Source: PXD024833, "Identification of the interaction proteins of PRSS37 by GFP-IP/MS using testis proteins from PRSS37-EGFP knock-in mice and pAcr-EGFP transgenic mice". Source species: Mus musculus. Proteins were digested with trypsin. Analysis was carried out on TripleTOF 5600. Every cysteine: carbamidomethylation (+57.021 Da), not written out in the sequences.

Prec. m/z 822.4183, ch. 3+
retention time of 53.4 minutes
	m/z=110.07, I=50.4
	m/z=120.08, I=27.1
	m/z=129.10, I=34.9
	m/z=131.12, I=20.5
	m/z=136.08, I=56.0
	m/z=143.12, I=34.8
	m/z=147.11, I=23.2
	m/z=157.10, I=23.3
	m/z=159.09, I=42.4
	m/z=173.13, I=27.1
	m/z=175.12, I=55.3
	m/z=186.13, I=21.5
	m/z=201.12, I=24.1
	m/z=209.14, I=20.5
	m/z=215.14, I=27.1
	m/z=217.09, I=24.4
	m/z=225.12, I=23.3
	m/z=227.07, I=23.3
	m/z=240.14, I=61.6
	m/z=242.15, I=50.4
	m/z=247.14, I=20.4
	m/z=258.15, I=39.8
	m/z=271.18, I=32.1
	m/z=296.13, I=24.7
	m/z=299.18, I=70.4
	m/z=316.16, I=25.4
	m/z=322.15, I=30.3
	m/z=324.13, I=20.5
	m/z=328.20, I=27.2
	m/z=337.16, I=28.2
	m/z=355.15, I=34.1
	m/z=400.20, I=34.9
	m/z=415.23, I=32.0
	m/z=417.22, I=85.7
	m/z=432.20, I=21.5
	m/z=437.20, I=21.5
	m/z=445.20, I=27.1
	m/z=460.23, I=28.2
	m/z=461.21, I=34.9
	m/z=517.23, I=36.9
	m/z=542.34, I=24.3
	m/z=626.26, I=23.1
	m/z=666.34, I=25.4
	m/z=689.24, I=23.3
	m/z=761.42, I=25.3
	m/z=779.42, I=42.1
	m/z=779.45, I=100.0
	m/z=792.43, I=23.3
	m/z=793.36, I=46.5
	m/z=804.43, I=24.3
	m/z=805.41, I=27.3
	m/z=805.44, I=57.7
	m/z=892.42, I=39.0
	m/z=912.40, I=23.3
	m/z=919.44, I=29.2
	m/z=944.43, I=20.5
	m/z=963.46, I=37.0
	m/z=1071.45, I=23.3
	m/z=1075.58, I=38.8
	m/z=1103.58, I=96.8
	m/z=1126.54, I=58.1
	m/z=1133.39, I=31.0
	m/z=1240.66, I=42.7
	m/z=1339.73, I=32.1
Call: RSGIGVIAYGEHVYAVGGFDGANR
Probability correct: 0.90
Close rivals: n/a
Monoisotopic mass: 2464.2248 Da
Precursor mass error: +3.4 ppm
Bond coverage: 8 of 23
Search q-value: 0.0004
Organism: Mus musculus
Residues whose order the peaks leave open: R1-E11, G17-D20, G21-N23
Annotation: {"y1 +R": 175.12, "y4 +GAN": 417.22, "y8": 793.36, "y9 +V": 892.42, "y10 +A": 963.46, "y11 +Y": 1126.54, "b11": 1103.58, "b12 +H": 1240.66, "b13 +V": 1339.73, "y4-17": 400.20, "int SGI-18": 240.14, "int SGI": 258.15, "int GEH": 324.13, "imm H": 110.07, "imm F": 120.08, "imm Y": 136.08}